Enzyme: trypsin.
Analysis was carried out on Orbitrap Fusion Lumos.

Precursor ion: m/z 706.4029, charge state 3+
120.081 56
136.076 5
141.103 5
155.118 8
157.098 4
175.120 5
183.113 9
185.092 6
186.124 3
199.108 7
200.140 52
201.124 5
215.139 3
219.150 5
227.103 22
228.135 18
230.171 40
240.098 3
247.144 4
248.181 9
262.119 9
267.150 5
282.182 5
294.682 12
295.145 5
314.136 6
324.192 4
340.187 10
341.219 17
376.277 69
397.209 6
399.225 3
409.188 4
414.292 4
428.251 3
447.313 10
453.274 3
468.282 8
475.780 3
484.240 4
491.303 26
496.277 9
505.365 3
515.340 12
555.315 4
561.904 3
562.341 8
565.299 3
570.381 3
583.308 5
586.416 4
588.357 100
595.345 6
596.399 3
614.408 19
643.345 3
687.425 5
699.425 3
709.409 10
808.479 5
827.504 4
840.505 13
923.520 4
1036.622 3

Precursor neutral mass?
In daltons, 2116.187, from (m/z − 1.00728) × 3.

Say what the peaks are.
376.277 -> y1 +K[TMT6plex] | 491.303 -> y2 +D | 588.357 -> y3 +P | 294.682 -> y3^2 | 687.425 -> y4 +V | 228.135 -> b2 +NL | 341.219 -> b3 +I | 428.251 -> b4 +S | 923.520 -> b9 | 324.192 -> b3-NH3 | 200.140 -> a2 | 157.098 -> int. GV | 183.113 -> int. IS-H2O | 185.092 -> int. SP | 199.108 -> int. PE-CO | 201.124 -> int. IS | 219.150 -> int. VF-CO | 227.103 -> int. PE | 247.144 -> int. VF | 262.119 -> int. FN | 267.150 -> int. FF-CO | 295.145 -> int. FF | 314.136 -> int. SPE | 340.187 -> int. PEL | 397.209 -> int. PELG | 399.225 -> int. ELGV | 409.188 -> int. FFN | 496.277 -> int. PELGV | 595.345 -> int. PELGVV | 120.081 -> imm F | 230.171 -> intact tag

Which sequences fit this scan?
NLISPELGVVFFNVPDK[TMT6plex] (confident)